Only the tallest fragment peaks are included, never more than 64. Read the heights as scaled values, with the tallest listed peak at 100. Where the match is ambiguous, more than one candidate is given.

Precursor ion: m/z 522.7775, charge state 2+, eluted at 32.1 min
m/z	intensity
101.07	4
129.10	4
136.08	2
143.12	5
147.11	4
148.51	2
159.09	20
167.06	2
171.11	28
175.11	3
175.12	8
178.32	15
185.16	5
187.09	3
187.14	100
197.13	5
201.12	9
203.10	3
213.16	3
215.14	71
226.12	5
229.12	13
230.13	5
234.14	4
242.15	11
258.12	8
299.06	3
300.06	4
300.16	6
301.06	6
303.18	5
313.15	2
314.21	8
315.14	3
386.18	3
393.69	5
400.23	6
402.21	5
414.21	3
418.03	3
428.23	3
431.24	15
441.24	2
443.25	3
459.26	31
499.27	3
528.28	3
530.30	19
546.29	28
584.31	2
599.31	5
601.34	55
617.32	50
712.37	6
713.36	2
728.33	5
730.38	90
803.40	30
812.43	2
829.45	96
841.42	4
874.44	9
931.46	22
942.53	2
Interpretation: LGAWASPQSK
Reliability: near certain
Modified residues: none; Mass error: +0.4 ppm; Matched intensity: 33%; Order taken from the database: P7-Q8
Peak identities: {"617.32": "y6", "459.26": "y4", "803.40": "y7", "546.29": "y5", "171.11": "b2", "931.46": "y9", "159.09": "imm W", "242.15": "b3", "874.44": "y8", "400.23": "a4", "599.31": "y6-H2O", "402.21": "y7²⁺", "393.69": "y7-NH3²⁺", "143.12": "a2", "129.10": "y1-H2O", "101.07": "imm Q", "147.11": "y1", "234.14": "y2", "386.18": "int. GAWA", "528.28": "y5-H2O", "315.14": "int. GAW", "499.27": "b5", "428.23": "b4", "313.15": "int. SPQ", "441.24": "y4-H2O"}
Probable co-eluting peptide: TLVEAVQQR (2+), giving y1 175.12, b2 215.14, y2 303.18, b3 314.21, y3 431.24, b4 443.25, y4 530.30, y5 601.34, y6 730.38, y7 829.45, y8 942.53

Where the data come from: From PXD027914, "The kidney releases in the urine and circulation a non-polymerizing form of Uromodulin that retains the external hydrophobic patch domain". Recorded for this sample: organism: Homo sapiens; method: Orbitrap Fusion Lumos, trypsin digest, EThcD. The enzyme used for digestion was trypsin. Fragment ions were generated by HCD.